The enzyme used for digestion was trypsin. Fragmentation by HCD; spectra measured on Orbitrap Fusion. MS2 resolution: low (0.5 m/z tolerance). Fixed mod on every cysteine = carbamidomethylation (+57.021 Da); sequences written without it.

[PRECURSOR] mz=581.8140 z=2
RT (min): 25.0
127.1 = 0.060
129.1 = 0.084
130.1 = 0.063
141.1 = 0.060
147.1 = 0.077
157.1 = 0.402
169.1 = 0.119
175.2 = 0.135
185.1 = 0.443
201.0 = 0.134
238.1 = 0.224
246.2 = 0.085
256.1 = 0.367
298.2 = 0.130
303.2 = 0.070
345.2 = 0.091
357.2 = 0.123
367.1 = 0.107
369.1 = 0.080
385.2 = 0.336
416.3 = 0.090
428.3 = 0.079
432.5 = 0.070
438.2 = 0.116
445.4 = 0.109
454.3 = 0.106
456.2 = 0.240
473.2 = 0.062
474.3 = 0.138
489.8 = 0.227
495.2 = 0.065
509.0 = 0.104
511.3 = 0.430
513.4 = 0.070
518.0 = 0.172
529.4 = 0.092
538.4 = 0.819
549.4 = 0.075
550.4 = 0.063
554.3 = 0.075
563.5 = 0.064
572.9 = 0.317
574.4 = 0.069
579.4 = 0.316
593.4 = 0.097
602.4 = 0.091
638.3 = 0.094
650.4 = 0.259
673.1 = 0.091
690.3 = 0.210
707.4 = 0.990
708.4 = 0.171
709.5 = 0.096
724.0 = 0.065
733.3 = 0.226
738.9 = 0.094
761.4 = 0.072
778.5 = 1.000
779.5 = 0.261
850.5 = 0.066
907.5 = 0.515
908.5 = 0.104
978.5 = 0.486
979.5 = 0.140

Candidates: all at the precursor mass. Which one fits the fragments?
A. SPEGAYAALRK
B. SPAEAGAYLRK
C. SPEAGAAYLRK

B (SPAEAGAYLRK). Matched b and y ion counts: 8 for A, 18 for B and 13 for C.

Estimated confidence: secure, 99%
Marked peaks: 129.1 is y(1)-18 | 147.1 is y(1) | 157.1 is a(2) | 185.1 is b(2) | 238.1 is b(3)-18 | 256.1 is b(3) | 303.2 is y(2) | 357.2 is a(4) | 367.1 is b(4)-18 | 385.2 is b(4) | 416.3 is y(3) | 428.3 is a(5) | 438.2 is b(5)-18 | 454.3 is y(8)^2+ | 456.2 is b(5) | 489.8 is y(9)^2+ | 495.2 is b(6)-18 | 509.0 is b(10)^2+ | 513.4 is b(6) | 538.4 is y(10)^2+ | 572.9 is precursor-18^2+ | 579.4 is y(4) | 650.4 is y(5) | 707.4 is y(6) | 708.4 is y(6) 13C | 761.4 is y(7)-17 | 778.5 is y(7) | 779.5 is y(7) 13C | 907.5 is y(8) | 908.5 is y(8) 13C | 978.5 is y(9) | 979.5 is y(9) 13C